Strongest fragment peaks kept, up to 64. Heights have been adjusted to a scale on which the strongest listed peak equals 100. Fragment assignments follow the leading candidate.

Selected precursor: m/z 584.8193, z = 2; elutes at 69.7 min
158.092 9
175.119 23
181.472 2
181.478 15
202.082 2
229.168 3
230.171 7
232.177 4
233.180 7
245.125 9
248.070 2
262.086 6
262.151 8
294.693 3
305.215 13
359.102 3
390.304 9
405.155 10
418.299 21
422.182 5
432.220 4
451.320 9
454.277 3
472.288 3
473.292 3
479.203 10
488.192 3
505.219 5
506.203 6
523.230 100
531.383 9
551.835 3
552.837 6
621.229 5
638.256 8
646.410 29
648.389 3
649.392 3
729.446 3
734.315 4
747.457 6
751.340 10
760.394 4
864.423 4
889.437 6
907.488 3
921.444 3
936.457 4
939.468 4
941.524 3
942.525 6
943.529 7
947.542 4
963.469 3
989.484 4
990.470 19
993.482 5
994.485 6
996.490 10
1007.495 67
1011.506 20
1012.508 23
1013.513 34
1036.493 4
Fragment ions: y(1) +R (175.119), y(2) +S (262.151), y(3) +C[Carbamidomethyl] (422.182), y(4) +T (523.230), y(5) +D (638.256), y(6) +L (751.340), b(1) +[TMTpro]-I (418.299), b(2) +L (531.383), b(3) +D (646.410), b(4) +T (747.457), b(5) +C[Carbamidomethyl] (907.488), y(1)-NH3 (158.092), y(2)-NH3 (245.125), y(3)-NH3 (405.155), y(4)-H2O (505.219), y(4)-NH3 (506.203), y(5)-NH3 (621.229), y(6)-NH3 (734.315), b(4)-H2O (729.446), a(1) (390.304), int C[Carbamidomethyl]S (248.070), int TC[Carbamidomethyl] (262.086), whole tag (305.215)
Candidate peptides: {"[TMTpro]-ILDTC[Carbamidomethyl]SR": "75%", "[TMTpro]-LLDTC[Carbamidomethyl]SR": "20%"}

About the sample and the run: Species listed for the study: Homo sapiens and Mus musculus. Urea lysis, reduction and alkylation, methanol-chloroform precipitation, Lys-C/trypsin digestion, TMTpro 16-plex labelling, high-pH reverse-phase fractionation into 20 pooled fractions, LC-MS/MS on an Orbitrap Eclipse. Conditions of this sample: run type: fraction series; material: hippocampus; tmt channels: wild type and Crbn knockout mice (4 each); fraction: 7. Digestion protease: trypsin. Mass spectrometer: Orbitrap Eclipse. Fragmentation method: HCD.